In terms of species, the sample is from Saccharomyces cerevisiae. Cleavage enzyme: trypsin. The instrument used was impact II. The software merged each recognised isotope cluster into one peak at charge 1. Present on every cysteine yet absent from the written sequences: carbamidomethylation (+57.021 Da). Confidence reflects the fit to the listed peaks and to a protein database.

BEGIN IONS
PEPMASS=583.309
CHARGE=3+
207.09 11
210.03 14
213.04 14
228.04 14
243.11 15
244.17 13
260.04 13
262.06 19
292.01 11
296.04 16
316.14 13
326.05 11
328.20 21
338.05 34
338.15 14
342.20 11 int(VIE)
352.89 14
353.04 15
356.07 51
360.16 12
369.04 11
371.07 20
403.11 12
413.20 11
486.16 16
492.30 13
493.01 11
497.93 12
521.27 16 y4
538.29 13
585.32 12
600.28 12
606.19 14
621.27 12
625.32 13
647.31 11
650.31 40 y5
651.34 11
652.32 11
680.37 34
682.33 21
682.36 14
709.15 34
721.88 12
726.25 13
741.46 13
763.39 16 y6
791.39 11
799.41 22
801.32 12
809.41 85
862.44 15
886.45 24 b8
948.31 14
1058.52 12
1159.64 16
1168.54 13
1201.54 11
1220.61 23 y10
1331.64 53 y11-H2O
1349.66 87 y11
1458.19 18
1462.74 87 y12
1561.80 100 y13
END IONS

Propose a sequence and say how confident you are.
SVVIEDKDVIETCLK - confident, 99%

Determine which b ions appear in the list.
b8.

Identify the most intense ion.
The ion y13 gives the peak at m/z 1561.80; it corresponds to the last 13 residues (VIEDKDVIETCLK), charge 1+.

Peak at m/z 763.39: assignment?
m/z: 763.39 | Ion: y6 | Description: the last 6 residues (IETCLK), charge 1+

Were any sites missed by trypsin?
Missed cleavages: 1; C-terminal to K7.